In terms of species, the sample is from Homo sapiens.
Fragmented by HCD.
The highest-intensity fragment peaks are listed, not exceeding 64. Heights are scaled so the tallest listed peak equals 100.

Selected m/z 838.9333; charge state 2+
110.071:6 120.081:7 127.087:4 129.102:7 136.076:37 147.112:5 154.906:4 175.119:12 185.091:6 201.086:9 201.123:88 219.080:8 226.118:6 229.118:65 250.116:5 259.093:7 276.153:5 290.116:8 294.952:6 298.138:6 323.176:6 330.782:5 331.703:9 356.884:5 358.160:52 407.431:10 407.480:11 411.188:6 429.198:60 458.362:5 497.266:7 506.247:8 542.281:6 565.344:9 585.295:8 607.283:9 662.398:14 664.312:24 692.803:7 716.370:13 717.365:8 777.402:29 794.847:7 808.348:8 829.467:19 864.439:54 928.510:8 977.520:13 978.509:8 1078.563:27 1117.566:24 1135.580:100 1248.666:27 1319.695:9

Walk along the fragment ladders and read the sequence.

Since the precursor at m/z 838.9333 has charge 2+, its neutral mass is 1675.852 Da.

y series, read from the C-terminus, starting from water plus a proton (19.018):
y1 147.112: +128.094 = K
y2 276.153: +129.041 = E
y4 506.247: +230.094 = a gap consistent with E + T, or M + V
y5 607.283: +101.036 = T
y6 664.312: +57.029 = G
y7 777.402: +113.090 = L/I
y8 864.439: +87.037 = S
y9 977.520: +113.081 = L/I
y10 1078.563: +101.043 = T
y11 1135.580: +57.017 = G
y12 1248.666: +113.086 = L/I
y13 1319.695: +71.029 = A
Subtract the last y ion from the whole peptide (MH+): 357.16 = residues not identified by this step

b ladder (N-terminus first), start = proton (1.007):
b2 229.118: +228.111 = a gap consistent with D + L/I, or E + V, or M + P
b3 358.160: +129.042 = E
b4 429.198: +71.038 = A
b5 542.281: +113.083 = L/I

From these steps alone: <228.111>EALGTLSLGT<230.094>EK. Any L could be I.

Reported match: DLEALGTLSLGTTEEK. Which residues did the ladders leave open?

The gap of 228.111 is DL, calculated 228.111.
The gap of 230.094 is TE, calculated 230.090.
The peptide's calculated mass is 1675.852 Da.

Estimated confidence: 0.99
Explained peaks:
ion	m/z
y1-H2O	129.102
y1	147.112
internal EA	201.086
a2	201.123
b2	229.118
internal EE	259.093
y2	276.153
b3	358.160
b4-H2O	411.188
b4	429.198
y4	506.247
b5	542.281
y5	607.283
y6	664.312
y14-NH3++	716.370
y7	777.402
y8	864.439
y9	977.520
y10	1078.563
y11-H2O	1117.566
y11	1135.580
y12	1248.666
y13	1319.695